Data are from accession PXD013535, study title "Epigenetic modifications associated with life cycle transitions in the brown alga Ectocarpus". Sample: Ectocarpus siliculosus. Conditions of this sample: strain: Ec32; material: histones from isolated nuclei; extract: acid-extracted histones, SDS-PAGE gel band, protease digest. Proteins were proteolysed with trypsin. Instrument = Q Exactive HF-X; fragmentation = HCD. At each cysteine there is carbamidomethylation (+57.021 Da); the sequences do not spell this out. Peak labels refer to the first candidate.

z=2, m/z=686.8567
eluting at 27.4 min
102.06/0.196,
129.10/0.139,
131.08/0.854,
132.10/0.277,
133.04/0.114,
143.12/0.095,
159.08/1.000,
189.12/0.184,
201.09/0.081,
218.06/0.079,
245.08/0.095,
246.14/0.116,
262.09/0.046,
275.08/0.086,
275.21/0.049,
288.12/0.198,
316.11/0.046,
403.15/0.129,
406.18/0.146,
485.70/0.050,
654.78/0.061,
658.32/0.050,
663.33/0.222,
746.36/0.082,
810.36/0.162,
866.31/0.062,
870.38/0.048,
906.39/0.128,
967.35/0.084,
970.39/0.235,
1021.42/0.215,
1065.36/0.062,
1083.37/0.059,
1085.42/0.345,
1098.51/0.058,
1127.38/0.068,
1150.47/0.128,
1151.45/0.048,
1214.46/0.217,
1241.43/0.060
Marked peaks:
| m/z | ion |
|---|---|
| 275.21 | y2 |
| 658.32 | b6 |
| 870.38 | b8 |
| 1098.51 | b10 |
| 129.10 | y1-H2O |
| 159.08 | a2 |
Best candidate: ADRSDIPDIDKK (90%)
Molecular formula: C57H97N17O22
Calculated mass: 1371.6994 Da
Error: -0.4 ppm
Matched intensity: 21%
Backbone bonds with an ion: 3 of 11
Protein's organism: Ectocarpus siliculosus